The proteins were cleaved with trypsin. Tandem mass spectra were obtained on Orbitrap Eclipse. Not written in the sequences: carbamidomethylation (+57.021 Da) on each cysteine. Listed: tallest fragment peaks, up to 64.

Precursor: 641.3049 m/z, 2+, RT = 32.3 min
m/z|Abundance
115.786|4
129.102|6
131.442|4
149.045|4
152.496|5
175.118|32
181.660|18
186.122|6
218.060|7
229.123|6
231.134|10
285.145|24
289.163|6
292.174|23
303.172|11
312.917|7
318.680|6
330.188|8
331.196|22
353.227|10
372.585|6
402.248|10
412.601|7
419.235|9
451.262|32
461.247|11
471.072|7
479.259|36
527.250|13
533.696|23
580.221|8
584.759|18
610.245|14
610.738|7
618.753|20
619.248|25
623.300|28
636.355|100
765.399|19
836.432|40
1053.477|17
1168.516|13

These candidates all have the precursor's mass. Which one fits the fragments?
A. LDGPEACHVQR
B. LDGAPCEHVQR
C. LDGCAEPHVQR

Answer: C
The number of matched b and y ions is 7 for A, 7 for B and 11 for C.

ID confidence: very strong
Fragment ions: 175.118 -> y1, 218.060 -> int. GC, 303.172 -> y2, 318.680 -> y5(2+), 402.248 -> y3, 527.250 -> y9(2+), 584.759 -> y10(2+), 636.355 -> y5, 765.399 -> y6, 836.432 -> y7, 1053.477 -> y9, 1168.516 -> y10